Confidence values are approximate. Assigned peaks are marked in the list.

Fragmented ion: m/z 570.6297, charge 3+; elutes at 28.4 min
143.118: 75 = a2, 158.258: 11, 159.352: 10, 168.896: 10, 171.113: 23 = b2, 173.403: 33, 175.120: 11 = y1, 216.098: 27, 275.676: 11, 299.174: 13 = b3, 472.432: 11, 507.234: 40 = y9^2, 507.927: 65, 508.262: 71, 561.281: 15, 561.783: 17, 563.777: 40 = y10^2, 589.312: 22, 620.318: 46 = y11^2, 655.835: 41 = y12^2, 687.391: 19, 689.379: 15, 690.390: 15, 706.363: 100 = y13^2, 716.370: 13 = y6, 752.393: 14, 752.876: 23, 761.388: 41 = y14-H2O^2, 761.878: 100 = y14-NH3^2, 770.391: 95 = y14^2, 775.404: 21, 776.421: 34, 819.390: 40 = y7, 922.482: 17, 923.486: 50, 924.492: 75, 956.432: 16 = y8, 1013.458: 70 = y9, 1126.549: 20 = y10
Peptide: AVQTALIGHCELQGNR
Conf.: 99%
Chemical formula: C71H120N24O23S; Matched intensity: 57%; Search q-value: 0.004; Organism: Ferrimicrobium acidiphilum; Precursor neutral mass: 1708.867 Da

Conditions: Sample organism: Ferrimicrobium acidiphilum DSM 19497. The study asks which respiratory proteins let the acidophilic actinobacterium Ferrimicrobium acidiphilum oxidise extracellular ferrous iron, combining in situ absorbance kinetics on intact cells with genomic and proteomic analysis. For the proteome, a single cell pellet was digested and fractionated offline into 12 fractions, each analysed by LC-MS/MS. Sample conditions: strain: DSM 19497; material: cells. For digestion, trypsin was used. Note that the data were acquired on Orbitrap Fusion with HCD fragmentation.